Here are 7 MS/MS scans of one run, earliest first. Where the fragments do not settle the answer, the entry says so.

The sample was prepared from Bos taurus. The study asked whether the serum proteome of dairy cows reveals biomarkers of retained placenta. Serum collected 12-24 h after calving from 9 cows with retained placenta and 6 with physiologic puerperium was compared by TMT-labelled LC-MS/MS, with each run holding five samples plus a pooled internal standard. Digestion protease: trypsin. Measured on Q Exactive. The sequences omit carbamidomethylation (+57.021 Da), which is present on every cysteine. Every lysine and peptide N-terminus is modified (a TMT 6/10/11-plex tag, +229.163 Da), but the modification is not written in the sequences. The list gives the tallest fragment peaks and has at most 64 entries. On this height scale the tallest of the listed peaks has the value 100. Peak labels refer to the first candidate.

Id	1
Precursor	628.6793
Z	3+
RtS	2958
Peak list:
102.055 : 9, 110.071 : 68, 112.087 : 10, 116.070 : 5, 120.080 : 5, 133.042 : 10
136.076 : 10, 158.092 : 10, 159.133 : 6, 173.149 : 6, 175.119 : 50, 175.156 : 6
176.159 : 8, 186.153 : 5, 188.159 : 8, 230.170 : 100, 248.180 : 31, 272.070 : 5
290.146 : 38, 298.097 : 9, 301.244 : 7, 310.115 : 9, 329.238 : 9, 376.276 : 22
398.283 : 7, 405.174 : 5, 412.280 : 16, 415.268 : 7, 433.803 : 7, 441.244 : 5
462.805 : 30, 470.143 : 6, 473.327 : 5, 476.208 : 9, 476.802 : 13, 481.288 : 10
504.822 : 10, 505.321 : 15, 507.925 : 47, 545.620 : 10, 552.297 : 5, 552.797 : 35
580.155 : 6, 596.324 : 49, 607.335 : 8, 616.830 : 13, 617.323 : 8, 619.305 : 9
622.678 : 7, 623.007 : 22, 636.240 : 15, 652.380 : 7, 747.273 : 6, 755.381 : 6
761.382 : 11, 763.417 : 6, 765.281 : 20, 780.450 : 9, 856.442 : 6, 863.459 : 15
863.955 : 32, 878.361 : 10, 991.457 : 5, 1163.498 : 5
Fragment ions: 102.055 (E immonium), 120.080 (F immonium), 133.042 (C(cam) immonium), 230.170 (cleaved tag), 376.276 (y1), 415.268 (b3²⁺), 505.321 (y2), 552.797 (b5²⁺), 616.830 (b6²⁺), 622.678 (p-H2O³⁺), 623.007 (p-NH3³⁺), 652.380 (y3), 763.417 (y4-NH3), 780.450 (y4)
Best candidate: KQNCDQFEK
Confidence: 0.80

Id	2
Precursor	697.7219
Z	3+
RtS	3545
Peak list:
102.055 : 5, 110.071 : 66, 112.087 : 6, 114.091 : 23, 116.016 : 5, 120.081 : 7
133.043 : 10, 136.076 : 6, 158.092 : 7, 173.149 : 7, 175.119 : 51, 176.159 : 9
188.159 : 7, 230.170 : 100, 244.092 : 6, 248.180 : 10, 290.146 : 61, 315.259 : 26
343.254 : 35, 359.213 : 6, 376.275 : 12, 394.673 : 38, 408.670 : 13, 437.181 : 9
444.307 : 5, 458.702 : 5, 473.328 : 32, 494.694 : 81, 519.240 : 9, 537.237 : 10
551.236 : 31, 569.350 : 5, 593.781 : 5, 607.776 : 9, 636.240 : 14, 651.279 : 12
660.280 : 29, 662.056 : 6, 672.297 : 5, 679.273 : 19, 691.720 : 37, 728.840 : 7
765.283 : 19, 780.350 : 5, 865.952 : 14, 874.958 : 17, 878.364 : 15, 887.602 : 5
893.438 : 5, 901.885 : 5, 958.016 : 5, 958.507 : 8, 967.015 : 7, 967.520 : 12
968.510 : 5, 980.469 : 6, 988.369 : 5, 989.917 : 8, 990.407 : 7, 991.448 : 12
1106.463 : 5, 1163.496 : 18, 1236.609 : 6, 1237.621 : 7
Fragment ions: no ion series assigned
Best candidate: none found

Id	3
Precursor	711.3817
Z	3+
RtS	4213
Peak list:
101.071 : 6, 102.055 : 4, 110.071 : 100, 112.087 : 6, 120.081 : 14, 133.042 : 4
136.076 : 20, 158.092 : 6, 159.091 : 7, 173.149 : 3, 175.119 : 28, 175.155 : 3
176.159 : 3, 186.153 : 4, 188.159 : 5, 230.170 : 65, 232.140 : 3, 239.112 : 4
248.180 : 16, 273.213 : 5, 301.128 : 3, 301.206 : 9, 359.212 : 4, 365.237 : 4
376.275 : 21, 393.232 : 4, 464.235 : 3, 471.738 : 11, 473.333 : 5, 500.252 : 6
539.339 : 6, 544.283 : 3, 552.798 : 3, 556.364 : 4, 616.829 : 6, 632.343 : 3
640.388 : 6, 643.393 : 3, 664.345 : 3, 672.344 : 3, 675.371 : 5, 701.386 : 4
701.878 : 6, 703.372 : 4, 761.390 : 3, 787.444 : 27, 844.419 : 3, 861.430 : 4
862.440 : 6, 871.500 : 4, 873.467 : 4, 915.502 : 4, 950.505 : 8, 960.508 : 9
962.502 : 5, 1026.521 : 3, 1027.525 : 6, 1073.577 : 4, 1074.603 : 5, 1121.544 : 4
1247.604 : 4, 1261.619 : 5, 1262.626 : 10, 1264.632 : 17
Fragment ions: 101.071 (Q immonium), 102.055 (E immonium), 110.071 (H immonium), 120.081 (F immonium), 136.076 (Y immonium), 230.170 (cleaved tag), 359.212 (b1), 376.275 (y1), 539.339 (y2), 544.283 (b7²⁺), 640.388 (y3), 672.344 (b9²⁺), 787.444 (b5), 915.502 (y5), 950.505 (b6)
Best candidate: EIISDYHQQFTYK at M+2
Confidence: 0.99
Mods: only the fixed ones; Molecular formula: C93[13C]8H150N20[15N]2O28

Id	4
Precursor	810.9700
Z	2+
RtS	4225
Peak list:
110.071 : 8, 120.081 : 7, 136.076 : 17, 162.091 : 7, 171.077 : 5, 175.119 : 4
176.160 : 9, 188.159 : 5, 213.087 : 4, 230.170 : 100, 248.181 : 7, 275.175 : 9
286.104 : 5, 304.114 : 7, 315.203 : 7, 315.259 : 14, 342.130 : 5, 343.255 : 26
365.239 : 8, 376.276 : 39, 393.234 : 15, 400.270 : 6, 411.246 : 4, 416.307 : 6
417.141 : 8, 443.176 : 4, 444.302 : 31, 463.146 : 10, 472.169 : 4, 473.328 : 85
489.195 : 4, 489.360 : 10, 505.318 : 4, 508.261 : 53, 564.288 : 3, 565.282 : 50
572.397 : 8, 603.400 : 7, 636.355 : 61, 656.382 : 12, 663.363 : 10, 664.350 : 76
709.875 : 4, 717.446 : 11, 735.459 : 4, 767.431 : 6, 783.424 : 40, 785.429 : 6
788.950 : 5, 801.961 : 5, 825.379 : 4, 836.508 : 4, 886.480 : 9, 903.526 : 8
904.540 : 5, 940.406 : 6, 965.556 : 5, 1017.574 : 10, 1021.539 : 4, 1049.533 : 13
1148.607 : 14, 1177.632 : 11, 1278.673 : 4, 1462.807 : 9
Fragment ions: 136.076 (Y immonium), 230.170 (cleaved tag), 315.259 (a1), 342.130 (internal PDE), 343.255 (b1), 376.276 (y1), 416.307 (a2), 443.176 (internal TPDE), 444.302 (b2), 473.328 (y2), 572.397 (y3), 656.382 (b4), 717.446 (y4-H2O), 735.459 (y4), 785.429 (b5), 801.961 (p-H2O²⁺), 836.508 (y5), 886.480 (b6), 965.556 (y6), 1021.539 (a7), 1049.533 (b7), 1148.607 (b8), 1177.632 (y8), 1278.673 (y9)
Best candidate: LTPDETYVPK
Confidence: 0.99
Mods: only the fixed ones; Molecular formula: C69[13C]8H123N13[15N]2O22

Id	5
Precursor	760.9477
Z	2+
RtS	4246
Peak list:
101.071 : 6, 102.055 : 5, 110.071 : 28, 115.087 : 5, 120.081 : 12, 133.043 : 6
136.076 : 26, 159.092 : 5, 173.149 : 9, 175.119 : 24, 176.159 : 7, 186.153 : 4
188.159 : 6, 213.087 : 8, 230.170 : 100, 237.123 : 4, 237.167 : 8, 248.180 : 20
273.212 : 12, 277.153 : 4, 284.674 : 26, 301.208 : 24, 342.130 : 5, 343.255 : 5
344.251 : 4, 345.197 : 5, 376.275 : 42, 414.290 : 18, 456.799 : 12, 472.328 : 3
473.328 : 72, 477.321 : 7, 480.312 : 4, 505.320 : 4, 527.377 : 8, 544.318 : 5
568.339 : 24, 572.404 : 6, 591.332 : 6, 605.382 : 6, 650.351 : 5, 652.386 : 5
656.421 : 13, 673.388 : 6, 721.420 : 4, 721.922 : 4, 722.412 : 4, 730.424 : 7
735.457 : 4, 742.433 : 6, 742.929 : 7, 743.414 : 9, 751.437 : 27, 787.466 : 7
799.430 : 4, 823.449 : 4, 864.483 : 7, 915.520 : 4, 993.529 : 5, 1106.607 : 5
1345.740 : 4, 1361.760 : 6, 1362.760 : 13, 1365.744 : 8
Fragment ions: 101.071 (Q immonium), 102.055 (E immonium), 230.170 (cleaved tag), 273.212 (a1), 301.208 (b1), 376.275 (y1), 414.290 (b2), 477.321 (y2), 527.377 (b3), 605.382 (y3), 656.421 (b4), 751.437 (p-H2O²⁺), 787.466 (b5), 864.483 (y5), 915.520 (b6), 993.529 (y6), 1106.607 (y7)
Best candidate: ALLEMQQTK at M+1
Confidence: 0.99
Mods: only the fixed ones; Molecular formula: C61[13C]8H120N14[15N]2O19S

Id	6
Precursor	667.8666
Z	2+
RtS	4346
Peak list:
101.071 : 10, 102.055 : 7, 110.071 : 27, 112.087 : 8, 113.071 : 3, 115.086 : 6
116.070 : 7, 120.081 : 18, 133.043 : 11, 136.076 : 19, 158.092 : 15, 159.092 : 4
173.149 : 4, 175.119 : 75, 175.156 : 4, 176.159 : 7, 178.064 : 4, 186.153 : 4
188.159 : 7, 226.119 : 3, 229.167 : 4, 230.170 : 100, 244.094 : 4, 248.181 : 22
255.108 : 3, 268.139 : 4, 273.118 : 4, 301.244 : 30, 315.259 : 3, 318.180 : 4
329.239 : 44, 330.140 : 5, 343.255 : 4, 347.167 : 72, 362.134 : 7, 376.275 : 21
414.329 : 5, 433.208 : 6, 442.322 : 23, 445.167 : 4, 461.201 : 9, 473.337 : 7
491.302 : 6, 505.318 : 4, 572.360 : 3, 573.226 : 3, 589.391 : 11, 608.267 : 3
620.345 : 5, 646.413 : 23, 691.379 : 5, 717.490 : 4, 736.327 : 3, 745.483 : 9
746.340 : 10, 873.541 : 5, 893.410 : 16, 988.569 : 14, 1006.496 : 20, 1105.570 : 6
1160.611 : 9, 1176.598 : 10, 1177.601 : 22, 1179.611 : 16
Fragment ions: 101.071 (Q immonium), 112.087 (R-NH3 immonium), 120.081 (F immonium), 158.092 (y1-NH3), 175.119 (y1), 230.170 (cleaved tag), 244.094 (internal QD), 273.118 (y2-NH3), 301.244 (a1), 318.180 (internal IFG), 329.239 (b1), 330.140 (y3-NH3), 347.167 (y3), 414.329 (a2), 442.322 (b2), 445.167 (y4-NH3), 573.226 (y5-NH3), 589.391 (b3), 646.413 (b4), 717.490 (a5), 745.483 (b5), 746.340 (y7), 873.541 (b6), 893.410 (y8), 988.569 (b7), 1006.496 (y9), 1160.611 (b9)
Best candidate: VIFGVQDGDR
Confidence: 0.99
Mods: only the fixed ones; Molecular formula: C56[13C]4H96N15[15N]O18

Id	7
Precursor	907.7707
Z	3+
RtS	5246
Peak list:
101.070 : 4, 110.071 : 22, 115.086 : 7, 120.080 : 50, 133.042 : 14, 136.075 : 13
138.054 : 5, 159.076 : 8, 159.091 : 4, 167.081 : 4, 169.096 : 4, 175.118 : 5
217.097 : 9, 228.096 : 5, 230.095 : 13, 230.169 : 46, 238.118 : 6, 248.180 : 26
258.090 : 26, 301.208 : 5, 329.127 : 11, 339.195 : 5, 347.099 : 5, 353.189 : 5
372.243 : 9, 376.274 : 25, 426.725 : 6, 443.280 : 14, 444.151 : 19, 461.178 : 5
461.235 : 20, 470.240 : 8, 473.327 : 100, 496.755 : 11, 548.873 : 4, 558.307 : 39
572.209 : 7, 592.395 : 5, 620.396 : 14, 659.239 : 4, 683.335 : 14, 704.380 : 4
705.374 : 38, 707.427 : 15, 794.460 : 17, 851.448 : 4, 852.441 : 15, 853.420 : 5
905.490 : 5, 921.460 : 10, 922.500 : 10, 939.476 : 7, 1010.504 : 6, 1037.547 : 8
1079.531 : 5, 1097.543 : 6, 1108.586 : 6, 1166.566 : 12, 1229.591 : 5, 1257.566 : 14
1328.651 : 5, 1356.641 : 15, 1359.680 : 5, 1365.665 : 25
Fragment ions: 101.070 (Q immonium), 120.080 (F immonium), 133.042 (C(cam) immonium), 159.076 (internal SA), 230.095 (internal PC-CO), 230.169 (cleaved tag), 258.090 (internal PC), 301.208 (b1), 329.127 (internal PCA), 347.099 (internal CAD), 372.243 (b2), 376.274 (y1), 443.280 (b3), 444.151 (internal PCAD), 473.327 (y2), 558.307 (b4), 572.209 (internal PCADQ), 620.396 (y3), 659.239 (internal PCADQS), 683.335 (y10²⁺), 705.374 (b5), 707.427 (y4), 794.460 (y5), 852.441 (b6), 905.490 (y6-NH3), 921.460 (b7-H2O), 939.476 (b7), 1010.504 (b8), 1037.547 (y7), 1079.531 (b9-H2O), 1097.543 (b9), 1108.586 (y8), 1257.566 (b10), 1328.651 (a11), 1356.641 (b11), 1365.665 (y10)
Best candidate: AAAN[Deamidated]FFSASCVPCADQSSFPK
Confidence: 0.99
Mods: deamidation on N4; Molecular formula: C114[13C]8H183N27[15N]2O37S2